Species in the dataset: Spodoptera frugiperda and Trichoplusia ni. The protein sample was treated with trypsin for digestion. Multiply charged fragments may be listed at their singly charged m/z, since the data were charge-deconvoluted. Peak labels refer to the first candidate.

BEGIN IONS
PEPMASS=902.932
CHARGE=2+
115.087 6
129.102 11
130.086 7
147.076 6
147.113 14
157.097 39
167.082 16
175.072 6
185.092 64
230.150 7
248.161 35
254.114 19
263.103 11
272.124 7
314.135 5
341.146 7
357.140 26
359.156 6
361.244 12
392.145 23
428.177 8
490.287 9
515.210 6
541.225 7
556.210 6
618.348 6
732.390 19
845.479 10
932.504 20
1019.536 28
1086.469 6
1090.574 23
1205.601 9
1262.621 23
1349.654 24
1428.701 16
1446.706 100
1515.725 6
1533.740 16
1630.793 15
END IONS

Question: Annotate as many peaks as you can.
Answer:
1446.71  y14
185.09  internal SP
157.10  internal SP-28
248.16  y2
1019.54  y9
357.14  internal PSGD
1349.65  y13
1262.62  y12
1090.57  y10
932.50  y8
732.39  y6
254.11  b3-18
1428.70  y14-18
1533.74  y15
167.08  internal SP-18
1630.79  y16
147.11  y1
361.24  y3
129.10  y1-18
845.48  y7
490.29  y4
1205.60  y11
428.18  internal PSGDA
272.12  b3
341.15  b4-18
230.15  y2-18
541.23  internal PSPSGD
130.09  y1-17
515.21  internal PSGDAS
618.35  y5
175.07  b2
359.16  b4
1515.73  y15-18
147.08  a2

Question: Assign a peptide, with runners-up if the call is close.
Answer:
#1 SSPSPSGDASSLNQEITK (confidence 99%)